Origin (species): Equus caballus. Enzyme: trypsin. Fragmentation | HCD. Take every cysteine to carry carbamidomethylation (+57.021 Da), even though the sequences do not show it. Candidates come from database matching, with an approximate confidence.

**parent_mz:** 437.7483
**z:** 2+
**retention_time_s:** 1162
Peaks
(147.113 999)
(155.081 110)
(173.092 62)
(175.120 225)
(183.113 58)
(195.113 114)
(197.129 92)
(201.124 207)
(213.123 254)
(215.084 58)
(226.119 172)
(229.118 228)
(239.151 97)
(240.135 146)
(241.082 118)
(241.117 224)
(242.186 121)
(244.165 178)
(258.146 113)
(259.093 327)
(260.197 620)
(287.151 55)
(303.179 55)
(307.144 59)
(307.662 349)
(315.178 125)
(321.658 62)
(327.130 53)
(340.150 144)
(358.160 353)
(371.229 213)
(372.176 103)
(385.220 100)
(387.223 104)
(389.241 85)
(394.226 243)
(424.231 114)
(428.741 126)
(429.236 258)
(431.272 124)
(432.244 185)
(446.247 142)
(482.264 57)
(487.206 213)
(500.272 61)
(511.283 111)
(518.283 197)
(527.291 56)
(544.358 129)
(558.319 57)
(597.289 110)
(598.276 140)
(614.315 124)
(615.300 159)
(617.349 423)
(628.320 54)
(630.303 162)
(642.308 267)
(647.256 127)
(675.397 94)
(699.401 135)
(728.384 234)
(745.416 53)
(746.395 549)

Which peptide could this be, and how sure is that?
KEVEELK
Match confidence: high, 95%

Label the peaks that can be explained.
147.113 y1 | 201.124 internal EV-CO | 229.118 internal EV | 240.135 b2-H2O | 241.082 internal EE-H2O | 241.117 b2-NH3 | 242.186 y2-H2O | 258.146 b2 | 259.093 internal EE | 260.197 y2 | 340.150 internal EVE-H2O | 358.160 internal EVE | 371.229 y3-H2O | 372.176 internal EEL | 389.241 y3 | 428.741 parent-H2O++ | 429.236 parent-NH3++ | 487.206 internal EVEE | 500.272 y4-H2O | 518.283 y4 | 597.289 b5-H2O | 598.276 b5-NH3 | 615.300 b5 | 617.349 y5 | 728.384 b6 | 746.395 y6

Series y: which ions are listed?
y1, y2, y3, y4, y5 and y6.

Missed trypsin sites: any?
1, on the C-terminal side of K1.

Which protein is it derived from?
Zinc finger CCCH domain-containing protein 4 (ZC3H4, A0A3Q2HVU5), residues 583 to 589 (not unique: other genes encoding it, 4).